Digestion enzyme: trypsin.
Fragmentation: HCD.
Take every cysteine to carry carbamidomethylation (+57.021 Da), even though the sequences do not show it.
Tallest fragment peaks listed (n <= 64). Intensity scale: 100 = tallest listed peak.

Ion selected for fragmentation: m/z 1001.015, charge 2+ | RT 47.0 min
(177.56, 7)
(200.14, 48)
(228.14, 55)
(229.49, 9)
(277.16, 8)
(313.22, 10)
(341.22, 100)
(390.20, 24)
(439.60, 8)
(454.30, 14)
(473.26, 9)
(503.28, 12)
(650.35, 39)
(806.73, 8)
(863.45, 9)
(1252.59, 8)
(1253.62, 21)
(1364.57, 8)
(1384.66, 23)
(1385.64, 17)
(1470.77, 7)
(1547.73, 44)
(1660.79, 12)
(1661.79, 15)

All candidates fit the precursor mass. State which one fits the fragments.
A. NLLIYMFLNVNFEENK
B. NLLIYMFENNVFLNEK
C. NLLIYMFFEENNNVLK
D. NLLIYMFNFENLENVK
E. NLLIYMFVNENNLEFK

Option B, NLLIYMFENNVFLNEK.

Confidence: very high, 99%
Fragment matches:
390.20,y3
503.28,y4
650.35,y5
863.45,y7
1253.62,y10
1384.66,y11
1547.73,y12
1660.79,y13
228.14,b2
341.22,b3
454.30,b4
200.14,a2
313.22,a3
277.16,internal-IY
1661.79,y13 isotope